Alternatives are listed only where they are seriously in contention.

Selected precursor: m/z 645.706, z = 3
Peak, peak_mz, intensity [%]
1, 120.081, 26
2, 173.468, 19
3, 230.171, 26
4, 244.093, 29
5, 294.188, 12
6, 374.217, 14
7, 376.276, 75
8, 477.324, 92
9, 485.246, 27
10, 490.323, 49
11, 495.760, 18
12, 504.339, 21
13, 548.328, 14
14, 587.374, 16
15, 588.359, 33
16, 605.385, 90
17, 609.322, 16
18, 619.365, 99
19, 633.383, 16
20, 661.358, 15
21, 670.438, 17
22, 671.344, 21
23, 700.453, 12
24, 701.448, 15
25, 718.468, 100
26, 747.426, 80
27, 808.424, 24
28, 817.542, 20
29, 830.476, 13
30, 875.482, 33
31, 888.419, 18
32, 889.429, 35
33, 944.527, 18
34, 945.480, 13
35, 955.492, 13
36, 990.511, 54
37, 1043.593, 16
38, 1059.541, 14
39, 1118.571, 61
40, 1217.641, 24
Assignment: [+229.1629]-FLEQQN[+0.9840]QVLQTK[+229.1629] (0.99)
Molecular formula: C81[13C]8H145N19[15N]2O26 | Neutral mass: 1934.096 Da | Order not fixed by the main ion series: F1-L2
Explained peaks:
m/z 718.468: y4
m/z 619.365: b3
m/z 477.324: y2
m/z 605.385: y3
m/z 747.426: b4
m/z 376.276: y1
m/z 1118.571: b7
m/z 990.511: b6
m/z 490.323: b2
m/z 875.482: b5
m/z 588.359: y3-NH3
m/z 244.093: internal QN[+0.9840]
m/z 230.171: tag ion
m/z 120.081: Imm-F
m/z 1217.641: b8
m/z 817.542: y5
m/z 587.374: y3-H2O
m/z 1043.593: y7-NH3
m/z 701.448: y4-NH3
m/z 700.453: y4-H2O
m/z 294.188: y3-H2O²⁺

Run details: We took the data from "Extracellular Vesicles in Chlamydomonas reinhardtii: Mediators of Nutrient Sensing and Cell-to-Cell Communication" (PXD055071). This one is from Chlamydomonas reinhardtii. The sample: material: extracellular vesicles from culture medium. The peptides come from proteins digested with trypsin. Run on Orbitrap Fusion, fragmented with HCD.